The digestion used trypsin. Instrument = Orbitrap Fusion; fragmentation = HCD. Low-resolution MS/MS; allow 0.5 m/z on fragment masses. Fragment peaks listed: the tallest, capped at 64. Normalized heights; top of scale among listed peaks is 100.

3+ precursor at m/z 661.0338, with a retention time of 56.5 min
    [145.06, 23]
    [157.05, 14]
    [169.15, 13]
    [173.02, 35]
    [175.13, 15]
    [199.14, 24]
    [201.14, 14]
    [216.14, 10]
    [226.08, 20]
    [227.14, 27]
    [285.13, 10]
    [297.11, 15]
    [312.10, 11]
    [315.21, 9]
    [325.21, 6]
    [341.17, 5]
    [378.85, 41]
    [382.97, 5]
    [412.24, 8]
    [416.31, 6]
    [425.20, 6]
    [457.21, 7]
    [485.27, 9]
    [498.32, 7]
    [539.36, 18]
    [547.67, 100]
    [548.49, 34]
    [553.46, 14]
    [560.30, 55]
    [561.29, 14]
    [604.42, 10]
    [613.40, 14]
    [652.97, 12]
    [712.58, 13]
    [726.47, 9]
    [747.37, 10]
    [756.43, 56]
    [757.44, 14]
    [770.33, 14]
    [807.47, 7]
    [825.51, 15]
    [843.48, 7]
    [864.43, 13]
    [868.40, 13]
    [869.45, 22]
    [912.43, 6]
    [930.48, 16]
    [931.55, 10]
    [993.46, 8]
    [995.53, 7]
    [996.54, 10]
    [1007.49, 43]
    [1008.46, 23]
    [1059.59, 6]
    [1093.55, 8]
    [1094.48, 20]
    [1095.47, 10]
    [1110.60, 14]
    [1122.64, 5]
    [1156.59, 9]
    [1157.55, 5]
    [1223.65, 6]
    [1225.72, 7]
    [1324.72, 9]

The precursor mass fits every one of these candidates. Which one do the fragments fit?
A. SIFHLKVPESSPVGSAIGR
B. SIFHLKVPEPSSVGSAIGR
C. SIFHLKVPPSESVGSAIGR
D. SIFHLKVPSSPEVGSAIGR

A, i.e. SIFHLKVPESSPVGSAIGR. The counts of b and y ions that match are 16 for A, 11 for B, 11 for C and 11 for D.

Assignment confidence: 0.99
Identified fragments:
y1-H2O 157.05
a2 or y3²⁺ 173.02
y1 175.13
b2 201.14
y8²⁺ 378.85
y4 416.31
b4 485.27
y6 560.30
y6 M+1 561.29
b11-H2O²⁺ 604.42
b11²⁺ 613.40
b12-H2O²⁺ 652.97
b6 726.47
y8 756.43
y8 M+1 757.44
b7-H2O 807.47
b7 825.51
y9 843.48
y10-H2O 912.43
y10 930.48
y10 M+1 931.55
y11 1059.59
y12 1156.59
y12 M+1 1157.55
b11 1225.72